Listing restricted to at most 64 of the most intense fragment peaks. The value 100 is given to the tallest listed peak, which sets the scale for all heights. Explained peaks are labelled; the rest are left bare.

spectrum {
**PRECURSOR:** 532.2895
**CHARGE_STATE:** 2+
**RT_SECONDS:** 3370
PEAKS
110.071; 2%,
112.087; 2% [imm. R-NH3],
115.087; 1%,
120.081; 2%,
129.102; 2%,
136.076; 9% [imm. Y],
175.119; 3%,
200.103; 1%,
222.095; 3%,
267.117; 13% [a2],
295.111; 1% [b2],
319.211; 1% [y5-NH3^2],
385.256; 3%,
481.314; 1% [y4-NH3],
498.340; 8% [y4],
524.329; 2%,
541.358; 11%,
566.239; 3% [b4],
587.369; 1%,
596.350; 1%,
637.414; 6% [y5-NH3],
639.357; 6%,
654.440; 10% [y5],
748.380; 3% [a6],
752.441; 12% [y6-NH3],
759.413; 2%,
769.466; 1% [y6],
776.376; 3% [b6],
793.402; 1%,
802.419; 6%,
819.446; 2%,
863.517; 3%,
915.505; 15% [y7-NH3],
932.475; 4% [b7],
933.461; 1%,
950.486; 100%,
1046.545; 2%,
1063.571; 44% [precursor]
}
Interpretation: MYDRPLRL, very strong, 99%
Modified residues: none | Elemental formula: C47H78N14O12S | Calculated monoisotopic mass: 1062.5644 Da | Mass error: +0.0 ppm | Share of listed intensity explained: 46% | Cleavages seen: 5 of 7 | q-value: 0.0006 | From protein: Collagen alpha-3(VI) chain (COL6A3, P12111) | Position in protein: 2001-2008 | Taxon: Homo sapiens | Measured neutral mass: 1062.564 Da | Residues the ladder does not order: M1-Y2, P5-L6

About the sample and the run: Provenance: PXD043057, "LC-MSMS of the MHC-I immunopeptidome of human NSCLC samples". The sample material stems from Homo sapiens. Recorded for this sample: material: lung tumor tissue; clinical group: non-small cell lung carcinoma; extract: MHC class I immunoprecipitation (W6/32), eluted peptides. Was there a digestion step? No, the peptides were measured without protease treatment. The mass spectrometer was orbitrap.